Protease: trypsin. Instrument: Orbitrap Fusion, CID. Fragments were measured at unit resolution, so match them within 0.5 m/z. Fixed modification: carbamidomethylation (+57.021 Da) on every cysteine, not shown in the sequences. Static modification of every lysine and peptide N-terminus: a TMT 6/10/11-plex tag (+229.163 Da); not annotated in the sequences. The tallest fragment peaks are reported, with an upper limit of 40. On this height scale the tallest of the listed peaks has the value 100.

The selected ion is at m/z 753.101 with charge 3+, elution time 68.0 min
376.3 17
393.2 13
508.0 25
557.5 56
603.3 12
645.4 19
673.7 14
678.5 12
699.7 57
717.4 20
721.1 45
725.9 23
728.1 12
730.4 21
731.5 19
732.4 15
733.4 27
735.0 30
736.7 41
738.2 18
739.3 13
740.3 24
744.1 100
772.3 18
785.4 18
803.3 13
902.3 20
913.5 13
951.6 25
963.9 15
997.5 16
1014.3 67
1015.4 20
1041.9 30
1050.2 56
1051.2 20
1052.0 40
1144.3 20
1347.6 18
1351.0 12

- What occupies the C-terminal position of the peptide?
  Residue: arginine (R).

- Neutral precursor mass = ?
  It is 2256.281 Da, since (m/z − 1.00728) × 3 gives that value.

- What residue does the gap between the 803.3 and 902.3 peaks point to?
  With a residue mass of 99.1, valine (V) matches the gap of 99.0.

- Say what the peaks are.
  1014.3 -> y6, 557.5 -> y7 2+ +V, 678.5 -> y9 2+ +LE, 728.1 -> y10 2+ +V, 963.9 -> y15 2+, 603.3 -> b4, 803.3 -> b6 +IS, 902.3 -> b7 +V, 1144.3 -> b9 +LE, 1041.9 -> b15 2+, 785.4 -> b6-H2O, 508.0 -> b8 2+ or y6 2+, 997.5 -> y6-NH3 or b8-H2O

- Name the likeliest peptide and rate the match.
  TNASISVLEVPKEQQR
Confidence: 0.99